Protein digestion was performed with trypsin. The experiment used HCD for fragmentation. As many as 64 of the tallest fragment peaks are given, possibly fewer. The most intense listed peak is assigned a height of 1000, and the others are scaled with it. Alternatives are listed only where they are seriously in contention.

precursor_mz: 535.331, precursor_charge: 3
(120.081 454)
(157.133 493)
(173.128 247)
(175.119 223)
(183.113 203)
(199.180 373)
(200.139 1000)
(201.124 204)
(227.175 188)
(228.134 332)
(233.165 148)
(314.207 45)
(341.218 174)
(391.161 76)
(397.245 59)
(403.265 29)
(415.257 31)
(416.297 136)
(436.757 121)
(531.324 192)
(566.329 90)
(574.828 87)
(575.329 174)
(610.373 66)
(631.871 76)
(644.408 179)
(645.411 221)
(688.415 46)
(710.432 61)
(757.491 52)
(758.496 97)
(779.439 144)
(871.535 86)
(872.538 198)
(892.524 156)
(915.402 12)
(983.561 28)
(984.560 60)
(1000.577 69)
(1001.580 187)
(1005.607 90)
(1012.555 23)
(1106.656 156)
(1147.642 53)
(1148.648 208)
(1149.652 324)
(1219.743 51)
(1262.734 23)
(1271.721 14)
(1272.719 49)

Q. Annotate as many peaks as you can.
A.
mz,ion
157.13,a2
892.52,y7
1106.66,y9
779.44,y6
1005.61,y8
566.33,y4
610.37,y10++
710.43,y12++
1219.74,y10
403.27,y3

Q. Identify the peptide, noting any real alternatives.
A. ALSLLTLLNVYQKK 99%

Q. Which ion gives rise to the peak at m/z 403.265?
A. The peak at m/z 403.265 comes from y3, that is, the last 3 residues (QKK), charge 1+.

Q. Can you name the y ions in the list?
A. y3, y4, y6, y7, y8, y9, y10 and y12.

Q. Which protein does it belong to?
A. Protein TASOR (TASOR, Q9UK61), residues 1385 to 1398.